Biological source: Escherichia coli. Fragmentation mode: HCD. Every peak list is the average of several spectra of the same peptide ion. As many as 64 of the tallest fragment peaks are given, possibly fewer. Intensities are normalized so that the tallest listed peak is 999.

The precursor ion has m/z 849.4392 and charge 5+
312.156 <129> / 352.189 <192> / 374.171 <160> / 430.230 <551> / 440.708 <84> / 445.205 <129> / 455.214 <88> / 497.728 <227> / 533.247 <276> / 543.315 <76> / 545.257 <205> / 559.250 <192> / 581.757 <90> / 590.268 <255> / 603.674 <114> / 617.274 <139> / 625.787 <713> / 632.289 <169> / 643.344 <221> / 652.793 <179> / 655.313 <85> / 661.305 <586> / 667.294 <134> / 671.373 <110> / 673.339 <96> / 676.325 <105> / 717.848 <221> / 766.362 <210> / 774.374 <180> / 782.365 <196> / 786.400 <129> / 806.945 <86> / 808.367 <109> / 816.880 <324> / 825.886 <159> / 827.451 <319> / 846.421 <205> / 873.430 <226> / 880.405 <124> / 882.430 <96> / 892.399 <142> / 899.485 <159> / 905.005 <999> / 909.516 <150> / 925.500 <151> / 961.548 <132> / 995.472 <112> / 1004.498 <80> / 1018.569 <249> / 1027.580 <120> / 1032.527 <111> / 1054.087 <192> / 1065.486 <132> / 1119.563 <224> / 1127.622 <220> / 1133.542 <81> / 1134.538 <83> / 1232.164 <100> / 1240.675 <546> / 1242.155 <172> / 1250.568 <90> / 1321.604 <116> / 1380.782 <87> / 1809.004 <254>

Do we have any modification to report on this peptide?
No, there is none to report.

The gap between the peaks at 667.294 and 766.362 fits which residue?
With a residue mass of 99.068, valine (V) matches the gap of 99.068.

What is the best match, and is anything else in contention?
HHQTYVNNANAALESLPEFANLPVEELITKLDQLPADK
Chance of being right: 99%

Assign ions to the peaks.
internal PEF = 374.17, y4 = 430.23, b7++ = 440.71, internal PEFA = 445.21, internal PVEE = 455.21, b8++ = 497.73, b9++ = 533.25, y5 = 543.32, internal PEFAN = 559.25, b10-NH3++ = 581.76, b10++ = 590.27, y16+++ = 603.67, b11-NH3++ = 617.27, b11++ = 625.79, b12-NH3++ = 652.79, b12++ = 661.31, b5 = 667.29, y6 = 671.37, b13++ = 717.85, b6 = 766.36, b14++ = 782.37, y7 = 786.40, y14++ = 806.95, b15-H2O++ = 816.88, b15++ = 825.89, y22+++ = 827.45, b16-H2O++ = 873.43, b7 = 880.41, b16++ = 882.43, y8 = 899.49, y16++ = 905.01, y17++ = 961.55, b18++ = 995.47, y18++ = 1018.57, y9 = 1027.58, y19++ = 1054.09, b9 = 1065.49, y20++ = 1127.62, y22-NH3++ = 1232.16, y22++ = 1240.68, b11 = 1250.57, b12 = 1321.60, y16 = 1809.00